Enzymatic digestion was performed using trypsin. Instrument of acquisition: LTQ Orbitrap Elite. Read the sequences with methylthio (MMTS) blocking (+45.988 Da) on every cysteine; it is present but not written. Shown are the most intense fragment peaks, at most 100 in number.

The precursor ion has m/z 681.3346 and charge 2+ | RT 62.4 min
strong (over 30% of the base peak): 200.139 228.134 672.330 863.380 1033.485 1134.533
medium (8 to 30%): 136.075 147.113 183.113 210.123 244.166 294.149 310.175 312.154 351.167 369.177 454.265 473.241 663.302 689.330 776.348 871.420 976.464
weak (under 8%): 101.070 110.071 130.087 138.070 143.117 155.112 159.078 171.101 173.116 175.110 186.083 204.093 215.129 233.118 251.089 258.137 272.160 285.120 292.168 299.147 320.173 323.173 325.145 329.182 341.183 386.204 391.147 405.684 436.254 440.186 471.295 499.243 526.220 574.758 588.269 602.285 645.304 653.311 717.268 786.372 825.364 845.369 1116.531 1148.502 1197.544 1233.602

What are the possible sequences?
QVTGISSTDYYK
Match confidence: 0.99

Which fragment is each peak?
* 101.070 = a(1)
* 130.087 = y(1)-NH3
* 136.075 = Imm-Y
* 147.113 = y(1)
* 159.078 = int. TG
* 200.139 = a(2)
* 210.123 = b(2)-H2O
* 228.134 = b(2)
* 272.160 = int. TGI
* 292.168 = y(2)-H2O
* 310.175 = y(2)
* 312.154 = b(3)-NH3
* 329.182 = b(3)
* 369.177 = b(4)-NH3
* 386.204 = b(4)
* 391.147 = int. SSTD
* 473.241 = y(3)
* 588.269 = y(4)
* 672.330 = precursor-H2O²⁺
* 776.348 = y(6)
* 845.369 = y(7)-H2O
* 863.380 = y(7)
* 871.420 = b(9)-H2O
* 976.464 = y(8)
* 1033.485 = y(9)
* 1116.531 = y(10)-H2O
* 1134.533 = y(10)
* 1197.544 = b(11)-H2O
* 1233.602 = y(11)

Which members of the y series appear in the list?
y1, y2, y3, y4, y6, y7, y8, y9, y10 and y11.

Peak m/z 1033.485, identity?
The peak at m/z 1033.485 is y(9): the last 9 residues (GISSTDYYK), charge 1+.